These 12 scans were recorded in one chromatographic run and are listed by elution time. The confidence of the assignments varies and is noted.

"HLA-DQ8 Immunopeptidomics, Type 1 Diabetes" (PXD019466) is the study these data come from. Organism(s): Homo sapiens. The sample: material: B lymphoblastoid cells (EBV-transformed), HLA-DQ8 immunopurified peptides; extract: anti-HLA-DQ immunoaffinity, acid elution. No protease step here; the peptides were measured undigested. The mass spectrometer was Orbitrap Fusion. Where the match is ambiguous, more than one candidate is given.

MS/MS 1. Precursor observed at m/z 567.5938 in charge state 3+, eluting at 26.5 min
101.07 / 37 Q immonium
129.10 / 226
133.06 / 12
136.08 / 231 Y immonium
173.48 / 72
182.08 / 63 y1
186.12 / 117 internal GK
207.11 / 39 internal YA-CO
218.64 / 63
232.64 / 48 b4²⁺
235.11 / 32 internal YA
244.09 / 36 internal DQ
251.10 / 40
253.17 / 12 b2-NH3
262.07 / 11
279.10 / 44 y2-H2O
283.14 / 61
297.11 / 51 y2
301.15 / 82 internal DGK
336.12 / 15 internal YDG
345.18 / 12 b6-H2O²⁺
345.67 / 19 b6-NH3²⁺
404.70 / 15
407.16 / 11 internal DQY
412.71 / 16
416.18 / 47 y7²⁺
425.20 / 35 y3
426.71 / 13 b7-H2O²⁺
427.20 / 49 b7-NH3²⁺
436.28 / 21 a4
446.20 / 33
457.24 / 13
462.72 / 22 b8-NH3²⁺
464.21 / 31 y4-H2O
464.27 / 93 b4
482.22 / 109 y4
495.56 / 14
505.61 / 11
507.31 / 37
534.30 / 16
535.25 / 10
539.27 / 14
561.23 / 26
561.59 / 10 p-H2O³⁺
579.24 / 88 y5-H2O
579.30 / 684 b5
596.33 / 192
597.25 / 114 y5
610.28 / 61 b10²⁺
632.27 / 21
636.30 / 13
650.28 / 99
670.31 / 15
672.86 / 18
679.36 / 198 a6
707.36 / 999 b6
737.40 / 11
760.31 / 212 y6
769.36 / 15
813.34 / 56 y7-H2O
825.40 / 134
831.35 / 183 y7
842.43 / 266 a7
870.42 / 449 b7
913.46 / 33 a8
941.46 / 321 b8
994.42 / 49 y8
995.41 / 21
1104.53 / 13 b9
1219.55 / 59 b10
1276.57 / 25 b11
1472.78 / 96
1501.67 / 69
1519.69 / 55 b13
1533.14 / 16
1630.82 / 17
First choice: LRGHDQYAYDGKDY
ID confidence: secure

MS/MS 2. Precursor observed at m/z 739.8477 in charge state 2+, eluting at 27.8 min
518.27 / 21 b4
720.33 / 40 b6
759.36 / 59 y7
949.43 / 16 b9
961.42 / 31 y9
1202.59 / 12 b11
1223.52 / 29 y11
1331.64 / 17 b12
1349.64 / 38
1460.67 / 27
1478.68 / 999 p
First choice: VRFDSDAASPREE
ID confidence: secure

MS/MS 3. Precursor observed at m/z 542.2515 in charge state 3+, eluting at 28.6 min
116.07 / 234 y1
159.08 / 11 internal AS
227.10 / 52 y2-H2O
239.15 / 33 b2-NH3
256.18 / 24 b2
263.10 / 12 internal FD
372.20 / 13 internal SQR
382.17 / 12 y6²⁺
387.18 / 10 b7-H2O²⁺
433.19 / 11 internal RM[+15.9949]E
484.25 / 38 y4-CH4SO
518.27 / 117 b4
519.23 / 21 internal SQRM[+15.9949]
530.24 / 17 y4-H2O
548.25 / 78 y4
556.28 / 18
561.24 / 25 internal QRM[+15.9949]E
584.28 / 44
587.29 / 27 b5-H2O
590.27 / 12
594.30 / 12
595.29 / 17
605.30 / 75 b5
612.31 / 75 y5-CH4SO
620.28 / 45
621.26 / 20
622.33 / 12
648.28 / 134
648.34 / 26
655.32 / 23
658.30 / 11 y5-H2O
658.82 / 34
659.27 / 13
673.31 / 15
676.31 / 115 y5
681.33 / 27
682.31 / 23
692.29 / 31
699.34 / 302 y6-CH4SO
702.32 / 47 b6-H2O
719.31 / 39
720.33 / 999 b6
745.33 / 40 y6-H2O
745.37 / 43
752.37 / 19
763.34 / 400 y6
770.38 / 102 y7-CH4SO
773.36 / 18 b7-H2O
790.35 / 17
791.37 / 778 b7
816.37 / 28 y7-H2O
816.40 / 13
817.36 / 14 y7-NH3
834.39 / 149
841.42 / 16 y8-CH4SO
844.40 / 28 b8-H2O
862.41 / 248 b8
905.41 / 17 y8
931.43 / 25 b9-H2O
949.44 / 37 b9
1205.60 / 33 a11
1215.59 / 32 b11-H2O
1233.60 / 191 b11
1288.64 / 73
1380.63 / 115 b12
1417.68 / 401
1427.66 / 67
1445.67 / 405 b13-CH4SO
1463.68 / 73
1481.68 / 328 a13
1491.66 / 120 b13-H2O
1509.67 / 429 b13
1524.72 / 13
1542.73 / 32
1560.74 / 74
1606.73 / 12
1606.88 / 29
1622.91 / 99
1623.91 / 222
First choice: VRFDSDAASQRM[+15.9949]EP
ID confidence: secure

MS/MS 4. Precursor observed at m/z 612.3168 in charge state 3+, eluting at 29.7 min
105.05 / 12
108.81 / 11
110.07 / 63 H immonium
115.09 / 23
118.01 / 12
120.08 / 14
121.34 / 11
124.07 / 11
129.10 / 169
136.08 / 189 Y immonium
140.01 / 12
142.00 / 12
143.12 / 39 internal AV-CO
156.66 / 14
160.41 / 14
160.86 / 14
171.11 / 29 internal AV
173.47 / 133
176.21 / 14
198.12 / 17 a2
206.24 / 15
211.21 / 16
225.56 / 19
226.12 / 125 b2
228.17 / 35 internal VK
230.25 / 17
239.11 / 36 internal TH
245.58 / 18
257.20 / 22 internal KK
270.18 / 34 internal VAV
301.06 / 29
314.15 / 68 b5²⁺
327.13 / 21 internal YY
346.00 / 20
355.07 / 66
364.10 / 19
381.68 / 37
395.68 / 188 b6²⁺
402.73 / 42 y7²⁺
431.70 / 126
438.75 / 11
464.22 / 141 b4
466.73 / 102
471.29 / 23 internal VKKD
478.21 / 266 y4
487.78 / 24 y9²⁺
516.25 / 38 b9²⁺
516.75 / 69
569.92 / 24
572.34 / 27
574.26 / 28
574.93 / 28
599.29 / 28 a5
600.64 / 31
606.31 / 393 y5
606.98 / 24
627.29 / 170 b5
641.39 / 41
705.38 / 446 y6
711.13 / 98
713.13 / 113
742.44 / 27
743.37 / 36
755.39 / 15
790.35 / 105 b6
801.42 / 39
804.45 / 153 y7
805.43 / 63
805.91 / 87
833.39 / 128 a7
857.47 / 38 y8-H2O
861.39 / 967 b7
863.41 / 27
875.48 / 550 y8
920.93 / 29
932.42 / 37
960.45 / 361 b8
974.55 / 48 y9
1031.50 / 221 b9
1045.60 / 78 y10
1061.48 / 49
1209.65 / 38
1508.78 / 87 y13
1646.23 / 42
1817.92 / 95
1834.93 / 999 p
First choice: PQTHYYAVAVVKKDTD
ID confidence: secure

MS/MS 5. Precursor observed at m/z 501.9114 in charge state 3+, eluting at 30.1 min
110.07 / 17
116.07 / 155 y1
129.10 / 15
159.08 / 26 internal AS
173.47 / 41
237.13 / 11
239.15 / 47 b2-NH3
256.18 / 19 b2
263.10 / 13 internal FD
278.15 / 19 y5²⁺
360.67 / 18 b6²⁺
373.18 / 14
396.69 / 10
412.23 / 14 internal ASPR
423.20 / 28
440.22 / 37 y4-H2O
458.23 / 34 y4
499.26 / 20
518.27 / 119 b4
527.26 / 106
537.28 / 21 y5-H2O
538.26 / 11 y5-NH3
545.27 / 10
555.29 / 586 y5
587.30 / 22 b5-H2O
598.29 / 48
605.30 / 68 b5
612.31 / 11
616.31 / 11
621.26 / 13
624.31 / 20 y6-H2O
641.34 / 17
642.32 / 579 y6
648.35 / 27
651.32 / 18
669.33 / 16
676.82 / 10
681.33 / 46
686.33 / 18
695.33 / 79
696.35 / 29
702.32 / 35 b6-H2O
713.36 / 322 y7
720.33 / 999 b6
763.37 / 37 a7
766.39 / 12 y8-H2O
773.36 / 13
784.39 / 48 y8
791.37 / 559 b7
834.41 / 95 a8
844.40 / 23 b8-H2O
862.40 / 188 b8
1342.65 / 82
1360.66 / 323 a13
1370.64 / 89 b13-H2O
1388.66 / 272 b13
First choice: VRFDSDAASPRGEP
ID confidence: secure

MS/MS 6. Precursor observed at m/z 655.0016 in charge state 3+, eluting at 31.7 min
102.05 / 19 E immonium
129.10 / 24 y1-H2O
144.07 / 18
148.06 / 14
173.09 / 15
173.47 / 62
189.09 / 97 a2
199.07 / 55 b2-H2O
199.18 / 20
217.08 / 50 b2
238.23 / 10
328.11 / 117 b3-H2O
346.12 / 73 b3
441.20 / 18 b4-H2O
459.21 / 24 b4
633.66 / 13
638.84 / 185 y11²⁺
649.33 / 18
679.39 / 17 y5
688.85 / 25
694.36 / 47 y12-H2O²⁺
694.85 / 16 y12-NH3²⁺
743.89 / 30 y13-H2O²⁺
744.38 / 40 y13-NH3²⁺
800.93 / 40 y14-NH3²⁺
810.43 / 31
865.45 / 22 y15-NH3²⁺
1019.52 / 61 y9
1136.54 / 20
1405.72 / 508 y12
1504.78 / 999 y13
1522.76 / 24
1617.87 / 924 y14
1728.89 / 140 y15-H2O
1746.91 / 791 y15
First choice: DTELVETRPAGDRTFQK
ID confidence: probable

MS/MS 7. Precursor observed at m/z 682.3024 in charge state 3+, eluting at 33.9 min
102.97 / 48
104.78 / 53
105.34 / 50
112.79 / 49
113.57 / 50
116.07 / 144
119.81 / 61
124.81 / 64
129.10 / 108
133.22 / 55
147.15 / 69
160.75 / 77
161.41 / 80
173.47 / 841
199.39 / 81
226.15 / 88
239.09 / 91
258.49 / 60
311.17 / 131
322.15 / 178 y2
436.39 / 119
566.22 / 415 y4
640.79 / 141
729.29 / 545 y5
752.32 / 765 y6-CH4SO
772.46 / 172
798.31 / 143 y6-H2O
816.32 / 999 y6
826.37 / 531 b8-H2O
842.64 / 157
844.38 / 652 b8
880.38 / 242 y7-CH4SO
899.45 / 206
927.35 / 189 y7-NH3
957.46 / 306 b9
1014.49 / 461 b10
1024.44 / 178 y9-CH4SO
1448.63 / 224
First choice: DPSREATSLGSQSYEDM[+15.9949]R
ID confidence: probable

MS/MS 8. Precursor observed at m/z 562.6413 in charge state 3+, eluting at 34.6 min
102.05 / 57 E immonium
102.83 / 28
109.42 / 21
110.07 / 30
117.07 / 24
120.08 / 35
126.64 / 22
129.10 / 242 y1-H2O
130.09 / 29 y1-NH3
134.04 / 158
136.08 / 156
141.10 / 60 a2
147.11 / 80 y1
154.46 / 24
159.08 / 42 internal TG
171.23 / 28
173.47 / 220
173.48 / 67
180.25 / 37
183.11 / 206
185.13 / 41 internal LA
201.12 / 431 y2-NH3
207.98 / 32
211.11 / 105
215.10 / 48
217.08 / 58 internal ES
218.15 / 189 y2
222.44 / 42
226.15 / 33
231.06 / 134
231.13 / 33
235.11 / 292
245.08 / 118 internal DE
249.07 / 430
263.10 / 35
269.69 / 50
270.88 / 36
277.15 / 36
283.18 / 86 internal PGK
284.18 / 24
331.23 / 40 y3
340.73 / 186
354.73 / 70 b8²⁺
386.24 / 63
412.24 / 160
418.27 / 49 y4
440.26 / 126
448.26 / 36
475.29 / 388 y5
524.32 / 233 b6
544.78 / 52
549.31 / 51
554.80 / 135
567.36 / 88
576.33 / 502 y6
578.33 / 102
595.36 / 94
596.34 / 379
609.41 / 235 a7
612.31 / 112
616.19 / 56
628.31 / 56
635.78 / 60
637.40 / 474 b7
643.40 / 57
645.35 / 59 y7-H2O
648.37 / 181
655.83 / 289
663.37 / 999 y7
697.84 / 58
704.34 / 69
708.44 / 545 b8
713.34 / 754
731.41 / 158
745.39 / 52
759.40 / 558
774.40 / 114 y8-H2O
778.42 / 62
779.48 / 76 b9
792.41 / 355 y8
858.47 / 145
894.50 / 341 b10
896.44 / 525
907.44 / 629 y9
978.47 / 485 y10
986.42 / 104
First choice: APGKGILAADESTGSIAK
ID confidence: secure

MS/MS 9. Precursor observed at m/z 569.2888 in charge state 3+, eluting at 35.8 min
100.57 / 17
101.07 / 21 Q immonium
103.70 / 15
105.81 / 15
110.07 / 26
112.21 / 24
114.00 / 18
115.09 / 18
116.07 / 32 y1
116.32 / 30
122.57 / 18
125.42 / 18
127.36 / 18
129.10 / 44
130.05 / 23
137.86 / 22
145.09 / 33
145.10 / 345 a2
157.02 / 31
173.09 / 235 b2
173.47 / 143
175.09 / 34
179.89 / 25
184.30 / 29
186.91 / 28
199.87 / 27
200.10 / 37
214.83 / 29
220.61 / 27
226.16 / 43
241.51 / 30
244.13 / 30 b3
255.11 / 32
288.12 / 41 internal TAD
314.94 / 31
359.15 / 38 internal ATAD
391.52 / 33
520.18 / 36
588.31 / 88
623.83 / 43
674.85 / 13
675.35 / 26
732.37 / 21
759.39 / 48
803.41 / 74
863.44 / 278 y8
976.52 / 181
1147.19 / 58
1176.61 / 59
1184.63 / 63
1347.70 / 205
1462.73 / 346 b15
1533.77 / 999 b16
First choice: ATAAAATADVTLYQNAGP
ID confidence: favoured

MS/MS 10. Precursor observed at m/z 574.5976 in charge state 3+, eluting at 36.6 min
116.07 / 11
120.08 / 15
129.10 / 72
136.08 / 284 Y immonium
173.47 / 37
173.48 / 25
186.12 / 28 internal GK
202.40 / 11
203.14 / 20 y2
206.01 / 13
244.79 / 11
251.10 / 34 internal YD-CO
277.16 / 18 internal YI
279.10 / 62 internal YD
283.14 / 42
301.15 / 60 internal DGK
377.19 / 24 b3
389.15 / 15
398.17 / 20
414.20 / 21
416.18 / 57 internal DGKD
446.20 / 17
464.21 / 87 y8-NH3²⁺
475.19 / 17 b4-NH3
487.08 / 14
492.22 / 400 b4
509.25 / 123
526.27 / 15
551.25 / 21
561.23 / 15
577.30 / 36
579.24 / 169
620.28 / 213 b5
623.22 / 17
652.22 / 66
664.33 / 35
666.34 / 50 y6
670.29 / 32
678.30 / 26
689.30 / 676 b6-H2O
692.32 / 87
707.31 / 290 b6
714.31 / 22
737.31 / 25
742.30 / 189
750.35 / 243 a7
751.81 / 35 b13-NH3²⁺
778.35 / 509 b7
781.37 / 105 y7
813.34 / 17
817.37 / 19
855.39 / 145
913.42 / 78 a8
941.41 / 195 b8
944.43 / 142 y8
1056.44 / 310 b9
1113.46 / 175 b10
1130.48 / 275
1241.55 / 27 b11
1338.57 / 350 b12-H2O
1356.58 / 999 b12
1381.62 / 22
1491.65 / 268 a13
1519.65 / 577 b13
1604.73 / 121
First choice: RGYDQSAYDGKDYIA
ID confidence: secure

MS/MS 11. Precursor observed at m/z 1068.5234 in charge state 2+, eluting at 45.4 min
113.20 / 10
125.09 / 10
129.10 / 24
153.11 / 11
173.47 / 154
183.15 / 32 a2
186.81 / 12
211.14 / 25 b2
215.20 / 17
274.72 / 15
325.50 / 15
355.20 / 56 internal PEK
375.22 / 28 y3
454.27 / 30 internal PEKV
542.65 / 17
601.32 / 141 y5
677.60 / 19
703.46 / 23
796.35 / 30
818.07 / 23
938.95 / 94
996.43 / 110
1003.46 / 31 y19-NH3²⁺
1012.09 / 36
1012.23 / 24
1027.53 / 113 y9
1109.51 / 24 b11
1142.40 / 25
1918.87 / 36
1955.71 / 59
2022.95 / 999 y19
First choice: IPPAGQTEDAEPISEPEKVE
ID confidence: probable

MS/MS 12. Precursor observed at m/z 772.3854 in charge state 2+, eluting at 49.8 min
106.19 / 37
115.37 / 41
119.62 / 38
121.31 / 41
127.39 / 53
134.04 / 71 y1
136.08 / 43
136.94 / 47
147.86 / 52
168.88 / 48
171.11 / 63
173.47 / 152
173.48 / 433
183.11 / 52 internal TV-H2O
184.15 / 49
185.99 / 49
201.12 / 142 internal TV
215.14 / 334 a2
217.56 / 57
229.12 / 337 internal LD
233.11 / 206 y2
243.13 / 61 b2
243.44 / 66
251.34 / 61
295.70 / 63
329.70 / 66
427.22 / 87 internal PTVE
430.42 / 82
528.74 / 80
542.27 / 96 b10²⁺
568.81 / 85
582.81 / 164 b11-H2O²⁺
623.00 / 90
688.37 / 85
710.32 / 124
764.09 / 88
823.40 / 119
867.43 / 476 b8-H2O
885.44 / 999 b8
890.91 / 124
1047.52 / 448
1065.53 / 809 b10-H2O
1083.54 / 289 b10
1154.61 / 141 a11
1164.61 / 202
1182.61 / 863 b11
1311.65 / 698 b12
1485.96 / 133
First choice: EILDSRGNPTVEVD
ID confidence: probable